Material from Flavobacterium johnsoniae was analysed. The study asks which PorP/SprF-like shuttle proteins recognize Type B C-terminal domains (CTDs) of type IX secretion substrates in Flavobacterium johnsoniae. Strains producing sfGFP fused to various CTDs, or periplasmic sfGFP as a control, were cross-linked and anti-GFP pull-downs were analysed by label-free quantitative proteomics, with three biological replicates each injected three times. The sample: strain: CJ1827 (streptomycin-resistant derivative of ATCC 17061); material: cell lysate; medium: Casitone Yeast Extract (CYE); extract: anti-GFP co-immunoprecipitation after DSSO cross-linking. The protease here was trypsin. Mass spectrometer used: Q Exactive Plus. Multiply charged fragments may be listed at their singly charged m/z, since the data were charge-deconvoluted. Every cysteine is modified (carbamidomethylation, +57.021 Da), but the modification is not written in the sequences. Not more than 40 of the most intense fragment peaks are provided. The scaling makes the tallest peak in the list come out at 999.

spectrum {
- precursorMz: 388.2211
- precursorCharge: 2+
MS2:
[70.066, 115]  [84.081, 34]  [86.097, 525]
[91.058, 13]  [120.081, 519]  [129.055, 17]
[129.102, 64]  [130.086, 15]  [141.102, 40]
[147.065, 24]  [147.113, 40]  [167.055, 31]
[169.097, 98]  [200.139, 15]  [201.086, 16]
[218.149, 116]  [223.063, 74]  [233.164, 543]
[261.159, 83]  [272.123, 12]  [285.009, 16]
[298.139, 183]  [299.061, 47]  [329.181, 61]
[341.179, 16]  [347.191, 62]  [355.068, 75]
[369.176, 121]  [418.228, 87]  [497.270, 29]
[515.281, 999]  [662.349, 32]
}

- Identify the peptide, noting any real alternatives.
  - LFPAEAK (confidence 99%)

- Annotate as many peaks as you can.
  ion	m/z
y1	147.11
y2	218.15
y3	347.19
y4	418.23
y5	515.28
y6	662.35
b2	261.16
y1-18	129.10
y1-17	130.09
y2-18	200.14
y3-18	329.18
y5-18	497.27
a2	233.16
int(PA-28)	141.10
int(PA)	169.10
int(AE)	201.09
int(AEA)	272.12
int(PAE)	298.14
int(PAEA)	369.18
immonium P	70.07
immonium K-17	84.08
immonium L/I	86.10
immonium F	120.08

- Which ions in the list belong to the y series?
  y1, y2, y3, y4, y5 and y6.

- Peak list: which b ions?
  b2.

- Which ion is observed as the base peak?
  The identity of the m/z 515.281 peak is y5: the last 5 residues (PAEAK), charge 1+.

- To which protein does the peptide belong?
  Endothelin-converting enzyme/putative endopeptidase (SAMN05444388_108136, A0A1M5RHI3), residues 385 to 391.